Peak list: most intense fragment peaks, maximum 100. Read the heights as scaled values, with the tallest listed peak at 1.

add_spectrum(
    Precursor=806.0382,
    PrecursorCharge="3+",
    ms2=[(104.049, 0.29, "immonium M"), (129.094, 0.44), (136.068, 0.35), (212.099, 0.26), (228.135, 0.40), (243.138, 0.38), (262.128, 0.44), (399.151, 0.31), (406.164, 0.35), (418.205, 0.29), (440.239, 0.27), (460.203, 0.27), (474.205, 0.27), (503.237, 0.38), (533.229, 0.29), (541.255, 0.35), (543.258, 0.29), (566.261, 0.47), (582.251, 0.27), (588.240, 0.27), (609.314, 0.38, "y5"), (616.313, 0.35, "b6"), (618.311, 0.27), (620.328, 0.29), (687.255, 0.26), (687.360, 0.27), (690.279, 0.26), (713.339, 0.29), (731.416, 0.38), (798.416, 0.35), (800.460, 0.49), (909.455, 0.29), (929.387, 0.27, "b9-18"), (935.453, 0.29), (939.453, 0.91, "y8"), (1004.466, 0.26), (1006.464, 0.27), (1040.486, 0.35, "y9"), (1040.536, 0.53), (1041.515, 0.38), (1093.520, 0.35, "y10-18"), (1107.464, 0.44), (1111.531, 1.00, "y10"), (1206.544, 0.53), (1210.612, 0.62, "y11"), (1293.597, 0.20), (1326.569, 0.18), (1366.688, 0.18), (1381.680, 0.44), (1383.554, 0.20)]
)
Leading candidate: VSC(cam)LGVTDDGMAVATGSWDSFLK
Posterior probability: 90%
Calculated mass: 2415.1086 Da
Mass error: -6.6 ppm
Matched intensity: 25%
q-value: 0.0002

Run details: The biological material was derived from Homo sapiens. The sample: strain: 585A1 induced pluripotent stem cell line; material: cells. Peptides were generated by digestion with trypsin. Note that the instrument was TripleTOF 5600.